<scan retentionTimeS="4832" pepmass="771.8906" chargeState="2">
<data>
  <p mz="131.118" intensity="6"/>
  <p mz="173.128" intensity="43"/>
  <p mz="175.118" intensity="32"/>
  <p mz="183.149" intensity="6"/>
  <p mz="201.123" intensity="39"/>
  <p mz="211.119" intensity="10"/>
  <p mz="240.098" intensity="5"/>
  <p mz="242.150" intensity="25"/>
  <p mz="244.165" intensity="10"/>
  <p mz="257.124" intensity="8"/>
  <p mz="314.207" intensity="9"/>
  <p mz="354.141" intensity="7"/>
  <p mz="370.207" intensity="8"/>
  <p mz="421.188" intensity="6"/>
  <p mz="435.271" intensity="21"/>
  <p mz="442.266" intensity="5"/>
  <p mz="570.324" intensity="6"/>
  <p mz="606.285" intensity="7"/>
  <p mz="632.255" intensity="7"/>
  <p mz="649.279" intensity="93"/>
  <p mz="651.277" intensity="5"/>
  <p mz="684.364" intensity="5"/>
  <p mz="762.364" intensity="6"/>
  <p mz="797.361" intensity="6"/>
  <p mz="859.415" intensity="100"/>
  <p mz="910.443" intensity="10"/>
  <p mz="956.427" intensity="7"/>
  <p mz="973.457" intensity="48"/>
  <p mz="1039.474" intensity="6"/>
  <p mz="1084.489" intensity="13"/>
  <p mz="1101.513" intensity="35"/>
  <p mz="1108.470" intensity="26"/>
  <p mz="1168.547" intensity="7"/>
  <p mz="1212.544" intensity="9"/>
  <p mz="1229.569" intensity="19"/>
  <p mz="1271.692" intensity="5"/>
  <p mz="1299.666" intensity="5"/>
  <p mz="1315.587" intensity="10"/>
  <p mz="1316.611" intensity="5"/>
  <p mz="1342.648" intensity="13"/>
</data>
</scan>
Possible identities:
- TVLQQNPIPMMDR - confident
Monoisotopic mass: 1541.7694 Da
Precursor mass error: -1.8 ppm
Explained intensity: 78%
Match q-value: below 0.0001
Protein: Rod cGMP-specific 3',5'-cyclic phosphodiesterase subunit alpha (PDE6A, P16499)
Observed mass: 1541.767 Da
Stretches of unproven order: T1-V2, P9-M10, M11-D12
Identified fragments: y1 +R 175.12; y3 +MD 421.19; y5 +PM 649.28; y6 +I 762.36; y7 +P 859.42; y8 +N 973.46; y9 +Q 1101.51; y10 +Q 1229.57; y11 +L 1342.65; b2 +TV 201.12; b3 +L 314.21; b4 +Q 442.27; b5 +Q 570.32; b6 +N 684.36; y5-NH3 632.26; y8-NH3 956.43; y9-NH3 1084.49; y10-NH3 1212.54; y10-H2O^2 606.29; a2 173.13; internal LQ 242.15; internal QQ 257.12; internal LQQ 370.21
Further peaks fit a co-eluting peptide: ARFEELC[Carbamidomethyl]SDLFR (2+, m/z 771.87): y3 435.27; y6 797.36; y7 910.44; b9 1108.47

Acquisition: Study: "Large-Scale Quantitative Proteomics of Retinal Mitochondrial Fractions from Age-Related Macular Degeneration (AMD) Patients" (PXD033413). The biological source of the sample is Homo sapiens. Sample details: material: retinal pigment epithelium, organelle-enriched fraction; clinical group: early AMD (Minnesota Grading System stage 2). Proteins were proteolysed with trypsin. The data come from Orbitrap Fusion Lumos.